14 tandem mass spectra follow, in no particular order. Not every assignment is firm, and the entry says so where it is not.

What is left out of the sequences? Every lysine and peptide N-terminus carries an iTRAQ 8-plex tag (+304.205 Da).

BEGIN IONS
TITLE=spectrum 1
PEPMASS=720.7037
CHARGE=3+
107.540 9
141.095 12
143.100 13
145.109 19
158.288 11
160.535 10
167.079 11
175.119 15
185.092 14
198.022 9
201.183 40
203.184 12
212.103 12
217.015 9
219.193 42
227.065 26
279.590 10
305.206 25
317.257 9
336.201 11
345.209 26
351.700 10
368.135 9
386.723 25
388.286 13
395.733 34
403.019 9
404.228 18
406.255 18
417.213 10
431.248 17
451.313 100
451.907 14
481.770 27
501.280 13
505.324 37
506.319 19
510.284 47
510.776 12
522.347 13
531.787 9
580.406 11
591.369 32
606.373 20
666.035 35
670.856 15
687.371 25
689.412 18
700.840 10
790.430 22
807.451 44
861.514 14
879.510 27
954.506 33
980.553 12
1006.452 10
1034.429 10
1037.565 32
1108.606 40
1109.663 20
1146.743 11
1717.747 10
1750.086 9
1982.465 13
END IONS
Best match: TVTTTATGAFS(ph)Q(deam)SAK
Reliability: 65%
Other possibilities: TVTTTATGAFSQS(ph)AK as its M+1 isotope (20%)
Annotated peaks, assuming the first:
y5-H3PO4²⁺ 404.228
b1 406.255
y1 451.313
b2 505.324
y2 522.347
y3-H2O 591.369
b3 606.373
b4-H2O 689.412
y5-H3PO4 807.451
b6 879.510
y6-H3PO4 954.506
b7 980.553
b8 1037.565
b9 1108.606

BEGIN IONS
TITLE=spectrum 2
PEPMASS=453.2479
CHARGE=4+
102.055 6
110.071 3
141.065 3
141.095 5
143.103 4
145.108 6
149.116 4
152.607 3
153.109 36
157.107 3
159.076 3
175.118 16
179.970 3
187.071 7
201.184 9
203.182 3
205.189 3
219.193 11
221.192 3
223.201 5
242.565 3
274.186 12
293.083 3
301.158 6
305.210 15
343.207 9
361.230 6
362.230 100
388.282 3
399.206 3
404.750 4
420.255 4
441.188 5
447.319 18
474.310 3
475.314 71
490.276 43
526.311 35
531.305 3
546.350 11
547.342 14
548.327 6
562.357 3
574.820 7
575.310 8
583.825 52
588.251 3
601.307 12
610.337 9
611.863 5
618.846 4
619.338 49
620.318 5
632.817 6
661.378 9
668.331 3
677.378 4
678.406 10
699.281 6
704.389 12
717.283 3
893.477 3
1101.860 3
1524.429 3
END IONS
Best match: GLADKQ(deam)FS(ph)VR
Reliability: 90%
Formula: C63[13C]14H129N20[15N]2O25P
Annotated peaks:
y1-H2O 157.107
internal AD-CO 159.076
y1 175.118
internal AD 187.071
y2 274.186
cleaved tag 305.210
y3-H3PO4 343.207
b1 362.230
y3 441.188
a2 447.319
b2 475.314
y4-H3PO4 490.276
y6-H3PO4²⁺ 526.311
b3 546.350
b5²⁺ 547.342
y7-H3PO4²⁺ 583.825
y4 588.251
b6²⁺ 611.863
y8-H3PO4²⁺ 619.338
y7²⁺ 632.817
b4 661.378
y8²⁺ 668.331
internal DKQ(deam) 677.378
y5-H2O 699.281
y5 717.283

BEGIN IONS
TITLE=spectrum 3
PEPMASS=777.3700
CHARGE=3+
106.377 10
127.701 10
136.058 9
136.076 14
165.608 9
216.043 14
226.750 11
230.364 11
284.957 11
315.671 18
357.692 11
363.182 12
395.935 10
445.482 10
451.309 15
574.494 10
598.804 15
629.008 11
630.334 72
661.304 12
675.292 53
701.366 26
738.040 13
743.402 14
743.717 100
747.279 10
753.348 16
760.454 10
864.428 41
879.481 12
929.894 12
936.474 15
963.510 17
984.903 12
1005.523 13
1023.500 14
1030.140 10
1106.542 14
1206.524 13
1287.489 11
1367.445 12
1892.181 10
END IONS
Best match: STVTGQ(deam)GSTY(ph)VYAPGPGFR
Reliability: 85%
Other possibilities: anything else (15%)
Formula: C94[13C]7H153N25[15N]O35P
Annotated peaks:
Y immonium 136.076
Y(ph) immonium 216.043
y6²⁺ 315.671
y6 630.334
y7 701.366
y8 864.428
b6 879.481
y9 963.510
b8-H2O 1005.523
b9-H2O 1106.542
y10 1206.524

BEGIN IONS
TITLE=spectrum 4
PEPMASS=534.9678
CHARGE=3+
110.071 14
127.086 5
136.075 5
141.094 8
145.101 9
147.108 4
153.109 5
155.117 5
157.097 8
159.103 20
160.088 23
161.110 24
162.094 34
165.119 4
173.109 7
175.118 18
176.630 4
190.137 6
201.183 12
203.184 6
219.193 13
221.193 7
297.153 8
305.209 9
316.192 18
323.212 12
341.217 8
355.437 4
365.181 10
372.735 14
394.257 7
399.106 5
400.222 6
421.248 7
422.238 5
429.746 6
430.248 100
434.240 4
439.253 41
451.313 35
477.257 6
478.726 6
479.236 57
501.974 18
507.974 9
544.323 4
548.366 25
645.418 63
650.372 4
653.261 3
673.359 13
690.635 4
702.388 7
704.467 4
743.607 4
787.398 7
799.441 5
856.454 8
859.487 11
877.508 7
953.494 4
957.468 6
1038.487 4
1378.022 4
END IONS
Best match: S(ph)RTLDPPK as its M+1 isotope
Reliability: 40%
Other possibilities: SRT(ph)LDPPK as its M+1 isotope (35%); anything else (25%)
The fragments leave the site open.
Annotated peaks, assuming the first:
cleaved tag 305.209
b3-H3PO4²⁺ 316.192
y3²⁺ 323.212
b3²⁺ 365.181
b4-H3PO4²⁺ 372.735
b5-H3PO4²⁺ 430.248
y1 451.313
b5²⁺ 479.236
precursor-H3PO4³⁺ 501.974
y2 548.366
y3 645.418
b5-H3PO4 859.487
b5 957.468

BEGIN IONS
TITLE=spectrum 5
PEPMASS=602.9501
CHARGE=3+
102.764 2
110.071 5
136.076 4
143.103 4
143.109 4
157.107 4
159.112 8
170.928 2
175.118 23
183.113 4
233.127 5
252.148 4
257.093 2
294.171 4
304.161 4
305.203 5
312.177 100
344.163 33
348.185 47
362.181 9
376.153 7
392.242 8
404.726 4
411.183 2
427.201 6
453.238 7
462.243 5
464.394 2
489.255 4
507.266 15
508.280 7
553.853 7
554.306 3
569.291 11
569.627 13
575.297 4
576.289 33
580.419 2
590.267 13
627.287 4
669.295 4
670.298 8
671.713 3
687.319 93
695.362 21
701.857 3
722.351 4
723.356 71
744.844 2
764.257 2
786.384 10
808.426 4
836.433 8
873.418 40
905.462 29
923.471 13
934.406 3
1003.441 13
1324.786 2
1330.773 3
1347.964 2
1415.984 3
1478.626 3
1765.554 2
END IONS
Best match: SN(deam)S(ph)FISVPYDHR
Reliability: 90%
Formula: C70[13C]7H116N20[15N]O27P
Annotated peaks:
H immonium 110.071
Y immonium 136.076
y1-H2O 157.107
y1 175.118
y2 312.177
y5²⁺ 344.163
b1 392.242
y3 427.201
b2-H2O 489.255
b2 507.266
b3-H3PO4 576.289
y4 590.267
y5-H2O 669.295
y5-NH3 670.298
y5 687.319
b4-H3PO4 723.356
y6 786.384
b5-H3PO4 836.433
y7 873.418
b6-H3PO4 923.471
b5 934.406
b6-H2O 1003.441
b10-NH3 1478.626

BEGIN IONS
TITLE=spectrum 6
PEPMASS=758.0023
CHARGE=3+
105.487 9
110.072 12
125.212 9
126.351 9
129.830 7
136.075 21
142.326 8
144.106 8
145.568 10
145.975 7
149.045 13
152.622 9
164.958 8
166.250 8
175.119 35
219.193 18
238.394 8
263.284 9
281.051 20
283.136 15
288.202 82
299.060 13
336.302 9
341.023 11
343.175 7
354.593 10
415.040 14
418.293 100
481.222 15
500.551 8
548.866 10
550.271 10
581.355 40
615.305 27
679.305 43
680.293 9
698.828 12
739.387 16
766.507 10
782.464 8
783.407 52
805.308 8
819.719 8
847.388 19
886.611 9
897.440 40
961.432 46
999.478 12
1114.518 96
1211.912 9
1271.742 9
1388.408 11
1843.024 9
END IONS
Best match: IYSDTDDVNS(ph)VQ(deam)M(ox)DIR
Reliability: 90%
Formula: C84[13C]7H147N23[15N]O39PS
Annotated peaks:
Y immonium 136.075
y1 175.119
y2 288.202
b1 418.293
y8-H3PO4²⁺ 481.222
y4 550.271
b2 581.355
y5-CH4SO 615.305
y5 679.305
b4 783.407
y7-H3PO4 847.388
y8-H3PO4 961.432
b6 999.478
b7 1114.518

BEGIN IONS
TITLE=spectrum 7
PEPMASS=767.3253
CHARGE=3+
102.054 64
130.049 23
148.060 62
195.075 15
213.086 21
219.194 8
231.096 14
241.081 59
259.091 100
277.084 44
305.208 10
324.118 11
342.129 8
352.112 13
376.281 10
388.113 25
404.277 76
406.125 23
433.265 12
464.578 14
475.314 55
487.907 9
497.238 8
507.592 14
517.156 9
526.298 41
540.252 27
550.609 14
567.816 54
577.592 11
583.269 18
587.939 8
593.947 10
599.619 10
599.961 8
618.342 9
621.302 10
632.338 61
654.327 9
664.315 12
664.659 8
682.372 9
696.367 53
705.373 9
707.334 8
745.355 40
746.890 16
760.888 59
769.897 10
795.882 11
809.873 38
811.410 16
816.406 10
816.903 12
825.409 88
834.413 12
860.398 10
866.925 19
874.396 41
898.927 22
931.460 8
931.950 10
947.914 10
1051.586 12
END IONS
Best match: VAPHRADT(ph)Q(deam)QEEM(ox)EEE
Reliability: 65%
Other possibilities: anything else (35%)
Annotated peaks:
E immonium 102.054
y1-H2O 130.049
y1 148.060
y2-H2O 259.091
internal EM(ox) 277.084
cleaved tag 305.208
a1 376.281
internal EEM(ox)-H2O 388.113
b1 404.277
internal EEM(ox) 406.125
b5²⁺ 433.265
b2 475.314
b7²⁺ 526.298
b8-H3PO4²⁺ 567.816
b9-H3PO4²⁺ 632.338
b10-H3PO4²⁺ 696.367
b10²⁺ 745.355
b11-H3PO4²⁺ 760.888
b11²⁺ 809.873
b12-H3PO4²⁺ 825.409
b12²⁺ 874.396
b13-H3PO4²⁺ 898.927
b13²⁺ 947.914
b7 1051.586

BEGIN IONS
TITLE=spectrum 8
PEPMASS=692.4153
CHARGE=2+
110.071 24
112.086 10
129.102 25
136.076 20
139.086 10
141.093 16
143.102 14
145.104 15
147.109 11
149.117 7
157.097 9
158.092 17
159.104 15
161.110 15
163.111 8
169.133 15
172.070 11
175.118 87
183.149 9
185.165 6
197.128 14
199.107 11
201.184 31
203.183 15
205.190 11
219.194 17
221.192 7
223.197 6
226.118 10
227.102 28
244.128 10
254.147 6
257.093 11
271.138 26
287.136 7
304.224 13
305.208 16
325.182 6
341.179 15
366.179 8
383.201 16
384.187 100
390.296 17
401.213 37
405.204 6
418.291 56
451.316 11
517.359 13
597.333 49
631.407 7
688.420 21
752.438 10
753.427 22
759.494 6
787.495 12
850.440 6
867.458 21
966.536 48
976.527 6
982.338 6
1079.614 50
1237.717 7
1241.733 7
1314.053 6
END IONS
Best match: LVNGVPVPQ(deam)R
Reliability: 99%
Formula: C55[13C]7H106N17[15N]O17
Annotated peaks:
R-NH3 immonium 112.086
internal GV-CO 129.102
internal GV 157.097
y1-NH3 158.092
internal VP-CO 169.133
internal NG 172.070
y1 175.118
internal VP 197.128
internal PQ(deam)-CO 199.107
internal PQ(deam) 227.102
internal GVP 254.147
internal VNG 271.138
y2-NH3 287.136
y3-H2O 383.201
y3-NH3 384.187
a1 390.296
y3 401.213
b1 418.291
b2 517.359
y5 597.333
b3 631.407
b4 688.420
y7 753.427
b5 787.495
y8-NH3 850.440
y8 867.458
y9 966.536

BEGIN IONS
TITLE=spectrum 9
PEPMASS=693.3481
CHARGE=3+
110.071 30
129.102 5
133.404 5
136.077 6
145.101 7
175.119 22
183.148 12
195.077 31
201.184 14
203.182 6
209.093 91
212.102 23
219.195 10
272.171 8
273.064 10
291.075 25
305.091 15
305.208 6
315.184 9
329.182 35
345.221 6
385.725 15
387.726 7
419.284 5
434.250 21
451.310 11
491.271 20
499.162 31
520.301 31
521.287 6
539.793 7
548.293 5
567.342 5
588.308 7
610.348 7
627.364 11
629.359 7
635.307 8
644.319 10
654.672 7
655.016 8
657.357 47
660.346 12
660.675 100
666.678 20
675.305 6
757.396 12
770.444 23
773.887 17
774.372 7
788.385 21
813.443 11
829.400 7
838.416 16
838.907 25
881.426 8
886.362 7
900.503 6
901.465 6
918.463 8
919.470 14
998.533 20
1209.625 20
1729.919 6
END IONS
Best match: SQHIPNPIAES(ph)SSVAR as its M+1 isotope
Reliability: 40%
Other possibilities: SQHIPNPIAESSS(ph)VAR as its M+1 isotope (35%); SQHIPNPIAESS(ph)SVAR as its M+1 isotope (25%)
The fragments leave the site open.
Annotated peaks, assuming the first:
H immonium 110.071
y1 175.119
cleaved tag 305.208
b3²⁺ 329.182
y3 345.221
b4²⁺ 385.725
b5²⁺ 434.250
b6²⁺ 491.271
b2 520.301
b7²⁺ 539.793
y6-H3PO4 588.308
a3 629.359
b3 657.357
precursor-H3PO4³⁺ 660.346
precursor-H3PO4³⁺ M+1 660.675
b4 770.444
y8-H3PO4 788.385
y8 886.362
y9-H3PO4 901.465
y10-H3PO4 998.533
y12-H3PO4 1209.625

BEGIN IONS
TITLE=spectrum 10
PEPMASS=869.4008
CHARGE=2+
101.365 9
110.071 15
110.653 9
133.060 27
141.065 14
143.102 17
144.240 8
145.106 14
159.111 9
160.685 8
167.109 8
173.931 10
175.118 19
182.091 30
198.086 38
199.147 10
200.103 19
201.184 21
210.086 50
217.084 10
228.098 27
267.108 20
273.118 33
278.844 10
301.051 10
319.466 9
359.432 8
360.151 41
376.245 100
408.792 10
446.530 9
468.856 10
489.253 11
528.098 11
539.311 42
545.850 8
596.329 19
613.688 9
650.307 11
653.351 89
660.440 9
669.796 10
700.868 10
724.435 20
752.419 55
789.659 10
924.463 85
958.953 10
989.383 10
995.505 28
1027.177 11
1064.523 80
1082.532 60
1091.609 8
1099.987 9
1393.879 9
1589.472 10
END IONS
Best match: AYGGVGDASVVSS(ph)AGG
Reliability: 75%
Other possibilities: AYGGVGDASVVS(ph)SAGG (25%)
The fragments leave the site open.
Annotated peaks, assuming the first:
y2 133.060
y4-H3PO4 273.118
y5-H3PO4 360.151
b1 376.245
b2 539.311
b3 596.329
b4 653.351
b5 752.419
b7 924.463
b8 995.505
b9-H2O 1064.523
b9 1082.532

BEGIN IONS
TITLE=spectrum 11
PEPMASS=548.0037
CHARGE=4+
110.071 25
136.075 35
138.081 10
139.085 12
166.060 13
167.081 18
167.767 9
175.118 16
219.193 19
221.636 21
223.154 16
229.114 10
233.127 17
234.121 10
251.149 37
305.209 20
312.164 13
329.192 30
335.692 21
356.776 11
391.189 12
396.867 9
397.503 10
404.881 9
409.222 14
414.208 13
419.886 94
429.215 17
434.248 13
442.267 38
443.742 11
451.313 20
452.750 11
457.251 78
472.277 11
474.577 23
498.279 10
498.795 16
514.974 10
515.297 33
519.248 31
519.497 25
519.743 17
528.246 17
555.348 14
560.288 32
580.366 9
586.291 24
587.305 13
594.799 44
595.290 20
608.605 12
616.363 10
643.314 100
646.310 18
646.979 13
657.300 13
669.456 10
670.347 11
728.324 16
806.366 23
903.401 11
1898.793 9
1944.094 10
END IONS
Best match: HIDFSTNS(ph)PYGQ(deam)GAPGR
Reliability: 90%
Formula: C85[13C]7H138N26[15N]O33P
Annotated peaks:
H immonium 110.071
Y immonium 136.075
y1 175.118
b1²⁺ 221.636
cleaved tag 305.209
y3-NH3 312.164
y3 329.192
b3²⁺ 335.692
b4²⁺ 409.222
b1 442.267
b5-H2O²⁺ 443.742
b5²⁺ 452.750
y5 457.251
b2 555.348
b7²⁺ 560.288
y6 586.291
b8-H3PO4²⁺ 594.799
y7 643.314
y8 806.366

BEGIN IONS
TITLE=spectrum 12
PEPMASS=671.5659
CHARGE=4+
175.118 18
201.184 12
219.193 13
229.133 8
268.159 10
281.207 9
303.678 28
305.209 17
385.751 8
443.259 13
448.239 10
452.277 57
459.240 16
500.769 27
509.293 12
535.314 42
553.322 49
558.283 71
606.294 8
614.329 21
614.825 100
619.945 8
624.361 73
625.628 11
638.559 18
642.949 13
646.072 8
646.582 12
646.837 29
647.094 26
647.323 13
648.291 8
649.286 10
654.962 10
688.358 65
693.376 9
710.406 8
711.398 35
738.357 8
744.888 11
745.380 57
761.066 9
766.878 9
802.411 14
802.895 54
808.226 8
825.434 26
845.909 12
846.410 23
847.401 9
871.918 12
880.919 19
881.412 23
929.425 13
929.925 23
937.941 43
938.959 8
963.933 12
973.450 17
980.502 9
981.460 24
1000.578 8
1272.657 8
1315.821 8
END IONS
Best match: FTASNS(ph)SDNFLDN(deam)DKYR
Reliability: 90%
Formula: C99[13C]14H172N29[15N]2O42P
Annotated peaks:
y1 175.118
cleaved tag 305.209
y3²⁺ 385.751
y4²⁺ 443.259
b1 452.277
y8³⁺ 459.240
y5²⁺ 500.769
b2-H2O 535.314
b2 553.322
y6²⁺ 558.283
y7²⁺ 614.825
b3 624.361
y8²⁺ 688.358
b4-H2O 693.376
b4 711.398
y9²⁺ 745.380
y10²⁺ 802.895
b5 825.434
y11²⁺ 846.410
y12-H3PO4²⁺ 880.919
y12²⁺ 929.925
y13-H3PO4²⁺ 937.941
y14-H3PO4²⁺ 981.460

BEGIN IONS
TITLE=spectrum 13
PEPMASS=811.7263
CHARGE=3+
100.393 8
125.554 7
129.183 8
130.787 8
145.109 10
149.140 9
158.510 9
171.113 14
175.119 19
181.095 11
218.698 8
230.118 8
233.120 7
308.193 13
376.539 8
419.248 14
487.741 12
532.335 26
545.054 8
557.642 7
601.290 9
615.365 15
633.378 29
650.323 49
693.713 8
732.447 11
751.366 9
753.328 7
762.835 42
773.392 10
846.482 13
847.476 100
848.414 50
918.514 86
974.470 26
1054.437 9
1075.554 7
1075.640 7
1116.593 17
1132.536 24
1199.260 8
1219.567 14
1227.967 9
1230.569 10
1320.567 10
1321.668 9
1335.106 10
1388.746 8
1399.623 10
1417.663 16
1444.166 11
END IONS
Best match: GGLTVNAPTSGTGS(ph)PTPTNYR as its M+1 isotope
Reliability: 85%
Other possibilities: GGLTVN(deam)APT(ph)SGTGSPTPTNYR (15%)
Formula: C93[13C]7H163N29[15N]O38P
Annotated peaks, assuming the first:
y1 175.119
b2 419.248
y9-H3PO4²⁺ 487.741
b3 532.335
b4-H2O 615.365
b4 633.378
y5 650.323
b5 732.447
y6 751.366
b6 846.482
y7 848.414
y9-H3PO4 974.470
y9-H2O 1054.437
y11-H3PO4 1132.536
y12-H3PO4 1219.567
y14-H3PO4 1417.663

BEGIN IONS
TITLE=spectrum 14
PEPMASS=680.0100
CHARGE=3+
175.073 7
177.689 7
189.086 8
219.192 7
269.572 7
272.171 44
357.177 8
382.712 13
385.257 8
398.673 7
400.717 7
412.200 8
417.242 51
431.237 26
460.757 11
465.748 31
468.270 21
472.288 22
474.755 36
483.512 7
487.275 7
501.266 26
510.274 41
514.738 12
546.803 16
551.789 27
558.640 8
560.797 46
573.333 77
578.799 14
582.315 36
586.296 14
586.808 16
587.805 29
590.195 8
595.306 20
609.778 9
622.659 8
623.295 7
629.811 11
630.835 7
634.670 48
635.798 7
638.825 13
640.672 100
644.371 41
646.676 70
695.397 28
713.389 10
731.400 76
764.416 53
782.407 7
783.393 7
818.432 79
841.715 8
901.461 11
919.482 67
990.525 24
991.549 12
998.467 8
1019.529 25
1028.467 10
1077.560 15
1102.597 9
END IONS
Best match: YNIS(ph)PSATSSATSIPR as its M+2 isotope
Reliability: 99%
Formula: C77[13C]7H139N23[15N]O32P
Annotated peaks:
internal TS 189.086
y2 272.171
internal PSAT 357.177
y3 385.257
y8-H2O²⁺ 400.717
b1 468.270
y4 472.288
y5 573.333
y12-H2O²⁺ 578.799
b2 582.315
y12²⁺ 587.805
y6 644.371
precursor-H3PO4³⁺ 646.676
b3 695.397
y7-H2O 713.389
y7 731.400
b4-H3PO4 764.416
y8 818.432
y9-H2O 901.461
y9 919.482
y10 990.525
b7-H3PO4 1019.529
b6-H2O 1028.467
y11 1077.560

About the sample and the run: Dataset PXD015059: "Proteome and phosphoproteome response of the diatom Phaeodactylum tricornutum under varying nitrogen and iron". Sampled organism(s): Phaeodactylum tricornutum. Enzymatic digestion was performed using trypsin. The measurements were made on LTQ Orbitrap Velos.